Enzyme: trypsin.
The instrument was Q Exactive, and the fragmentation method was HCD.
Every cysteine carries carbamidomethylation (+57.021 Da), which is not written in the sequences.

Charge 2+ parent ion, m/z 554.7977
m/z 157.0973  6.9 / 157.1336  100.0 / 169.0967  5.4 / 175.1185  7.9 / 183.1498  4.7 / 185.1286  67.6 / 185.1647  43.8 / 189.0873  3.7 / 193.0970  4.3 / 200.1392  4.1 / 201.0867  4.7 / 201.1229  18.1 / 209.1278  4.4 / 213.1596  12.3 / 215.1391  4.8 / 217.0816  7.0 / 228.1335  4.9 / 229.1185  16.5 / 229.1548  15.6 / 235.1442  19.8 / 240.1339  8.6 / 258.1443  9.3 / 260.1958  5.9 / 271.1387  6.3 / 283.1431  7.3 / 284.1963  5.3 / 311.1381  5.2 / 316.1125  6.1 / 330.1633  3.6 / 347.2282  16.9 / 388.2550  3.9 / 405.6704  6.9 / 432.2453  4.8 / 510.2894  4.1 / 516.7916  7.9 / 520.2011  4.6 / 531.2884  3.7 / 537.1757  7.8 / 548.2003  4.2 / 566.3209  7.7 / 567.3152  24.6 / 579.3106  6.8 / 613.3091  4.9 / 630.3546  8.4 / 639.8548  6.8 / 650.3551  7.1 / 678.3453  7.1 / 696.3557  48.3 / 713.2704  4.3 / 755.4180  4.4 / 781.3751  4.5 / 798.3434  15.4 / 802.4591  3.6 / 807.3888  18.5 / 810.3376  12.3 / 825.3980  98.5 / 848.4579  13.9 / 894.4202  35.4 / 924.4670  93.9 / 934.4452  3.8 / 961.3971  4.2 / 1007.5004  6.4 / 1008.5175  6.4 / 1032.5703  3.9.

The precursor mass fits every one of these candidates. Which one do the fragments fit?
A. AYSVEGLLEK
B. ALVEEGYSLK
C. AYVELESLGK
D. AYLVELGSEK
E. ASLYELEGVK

B, that is, ALVEEGYSLK.

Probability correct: 99%
Identified fragments: 157.1336 -> a2 | 185.1286 -> b2 | 185.1647 -> int. LV-CO | 201.1229 -> int. SL | 213.1596 -> int. LV | 229.1185 -> int. VE | 260.1958 -> y2 | 284.1963 -> b3 | 316.1125 -> int. EEG | 347.2282 -> y3 | 510.2894 -> y4 | 567.3152 -> y5 | 678.3453 -> y6-H2O | 696.3557 -> y6 | 807.3888 -> y7-H2O | 825.3980 -> y7 | 924.4670 -> y8